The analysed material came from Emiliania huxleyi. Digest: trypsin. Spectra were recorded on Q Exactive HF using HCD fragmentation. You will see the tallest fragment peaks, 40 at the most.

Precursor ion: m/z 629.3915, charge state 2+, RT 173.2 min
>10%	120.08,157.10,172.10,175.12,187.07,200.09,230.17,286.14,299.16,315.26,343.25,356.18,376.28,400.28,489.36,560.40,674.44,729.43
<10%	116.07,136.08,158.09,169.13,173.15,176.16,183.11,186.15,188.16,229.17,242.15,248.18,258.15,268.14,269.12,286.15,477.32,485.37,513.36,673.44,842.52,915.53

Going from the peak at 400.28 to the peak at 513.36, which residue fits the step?
With a residue mass of 113.08, leucine or isoleucine (L/I) matches the gap of 113.08.

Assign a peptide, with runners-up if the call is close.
{"[TMT6plex]-LGIDTLLQR": "99%"}

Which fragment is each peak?
tag ion = 230.17, y1 = 175.12, internal GID = 286.14, b5 = 729.43, a1 = 315.26, b1 = 343.25, b2 = 400.28, b6 = 842.52, y1-NH3 = 158.09, b3 = 513.36, y8 = 915.53, y2-NH3 = 286.15, a3 = 485.37

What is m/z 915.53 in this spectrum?
Peak at m/z 915.53, assigned y8: the last 8 residues (GIDTLLQR), charge 1+.

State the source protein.
Superoxide dismutase (EHUX00137_LOCUS3104, A0A7S3RJC8), residues 78 to 86.

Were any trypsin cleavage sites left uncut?
None were missed.